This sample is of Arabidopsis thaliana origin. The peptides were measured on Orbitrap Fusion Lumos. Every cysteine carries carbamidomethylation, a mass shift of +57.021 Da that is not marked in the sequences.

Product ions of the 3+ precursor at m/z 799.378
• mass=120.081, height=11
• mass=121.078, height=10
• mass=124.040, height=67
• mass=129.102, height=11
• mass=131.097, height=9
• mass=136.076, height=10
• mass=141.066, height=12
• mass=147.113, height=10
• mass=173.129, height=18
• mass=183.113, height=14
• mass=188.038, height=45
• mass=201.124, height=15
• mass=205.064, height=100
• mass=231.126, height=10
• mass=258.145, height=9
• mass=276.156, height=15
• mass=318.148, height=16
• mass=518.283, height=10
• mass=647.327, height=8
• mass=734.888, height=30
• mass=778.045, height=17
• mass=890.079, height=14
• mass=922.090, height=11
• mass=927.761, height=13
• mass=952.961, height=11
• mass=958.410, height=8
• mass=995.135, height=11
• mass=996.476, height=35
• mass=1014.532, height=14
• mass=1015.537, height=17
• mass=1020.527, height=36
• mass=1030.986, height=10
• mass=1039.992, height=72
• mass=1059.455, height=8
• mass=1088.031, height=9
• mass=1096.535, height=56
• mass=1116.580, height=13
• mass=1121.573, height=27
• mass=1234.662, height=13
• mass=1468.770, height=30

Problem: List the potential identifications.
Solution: GM[Oxidation]ISSCFEPHLTPYIELEEK
Match confidence: 99%

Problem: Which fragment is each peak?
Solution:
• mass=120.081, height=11 imm(F)
• mass=121.078, height=10 ?
• mass=124.040, height=67 ?
• mass=129.102, height=11 y1-H2O+
• mass=131.097, height=9 ?
• mass=136.076, height=10 imm(Y)
• mass=141.066, height=12 b2-CH4SO+
• mass=147.113, height=10 y1+
• mass=173.129, height=18 int IS-CO
• mass=183.113, height=14 int IS-H2O
• mass=188.038, height=45 ?
• mass=201.124, height=15 int IS
• mass=205.064, height=100 b2+
• mass=231.126, height=10 ?
• mass=258.145, height=9 y2-H2O+
• mass=276.156, height=15 y2+
• mass=318.148, height=16 b3+
• mass=518.283, height=10 y4+
• mass=647.327, height=8 y5+
• mass=734.888, height=30 y12++
• mass=778.045, height=17 p-CH4SO+++
• mass=890.079, height=14 ?
• mass=922.090, height=11 ?
• mass=927.761, height=13 ?
• mass=952.961, height=11 y15++
• mass=958.410, height=8 ?
• mass=995.135, height=11 ?
• mass=996.476, height=35 b17++
• mass=1014.532, height=14 ?
• mass=1015.537, height=17 ?
• mass=1020.527, height=36 y8+
• mass=1030.986, height=10 y17-H2O++
• mass=1039.992, height=72 y17++
• mass=1059.455, height=8 ?
• mass=1088.031, height=9 y18-NH3++
• mass=1096.535, height=56 y18++
• mass=1116.580, height=13 ?
• mass=1121.573, height=27 y9+
• mass=1234.662, height=13 y10+
• mass=1468.770, height=30 y12+